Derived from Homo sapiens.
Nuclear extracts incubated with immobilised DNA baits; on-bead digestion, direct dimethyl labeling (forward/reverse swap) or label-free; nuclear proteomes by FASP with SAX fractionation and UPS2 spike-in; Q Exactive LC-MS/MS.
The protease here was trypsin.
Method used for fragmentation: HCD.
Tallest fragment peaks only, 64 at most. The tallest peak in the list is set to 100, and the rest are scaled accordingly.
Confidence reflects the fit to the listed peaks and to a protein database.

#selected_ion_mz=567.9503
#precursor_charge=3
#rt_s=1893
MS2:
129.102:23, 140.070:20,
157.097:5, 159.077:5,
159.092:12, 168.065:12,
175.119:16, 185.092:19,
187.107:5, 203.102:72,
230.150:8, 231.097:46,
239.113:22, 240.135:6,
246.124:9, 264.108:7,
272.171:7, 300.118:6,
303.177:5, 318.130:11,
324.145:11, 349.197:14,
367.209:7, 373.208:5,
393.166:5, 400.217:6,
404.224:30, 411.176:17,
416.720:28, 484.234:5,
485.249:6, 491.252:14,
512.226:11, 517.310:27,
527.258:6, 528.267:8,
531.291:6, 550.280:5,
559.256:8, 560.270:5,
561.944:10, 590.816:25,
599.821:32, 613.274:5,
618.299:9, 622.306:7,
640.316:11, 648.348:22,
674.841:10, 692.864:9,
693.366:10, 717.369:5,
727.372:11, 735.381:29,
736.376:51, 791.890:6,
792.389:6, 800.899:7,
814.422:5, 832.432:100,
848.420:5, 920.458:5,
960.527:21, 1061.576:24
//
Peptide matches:
1. TESWHTKPSMLTQR, probability 99%
Modified residues: none
Protein match: Kelch-like protein 7 (KLHL7, Q8IXQ5)
Position in protein: 407-420
Species: Homo sapiens
Order not shown by the fragments: none
Fragment ions: 175.119: y1; 303.177: y2; 404.224: y3; 517.310: y4; 648.348: y5; 735.381: y6; 832.432: y7; 416.720: y7++; 960.527: y8; 1061.576: y9; 531.291: y9++; 599.821: y10++; 692.864: y11++; 736.376: y12++; 491.252: y12+++; 800.899: y13++; 231.097: b2; 318.130: b3; 484.234: b8++; 717.369: y6-H2O; 814.422: y7-H2O; 590.816: y10-H2O++; 727.372: y12-H2O++; 791.890: y13-H2O++; 792.389: y13-NH3++; 300.118: b3-H2O; 203.102: a2; 561.944: parent-H2O+++; 157.097: internal-PS-CO; 185.092: internal-PS; 230.150: internal-TK; 239.113: internal-HT; 324.145: internal-WH; 349.197: internal-HTK-H2O; 367.209: internal-HTK; 393.166: internal-SWH-H2O; 411.176: internal-SWH; 512.226: internal-SWHT; 159.092: imm(W); 693.366: y11++ isotope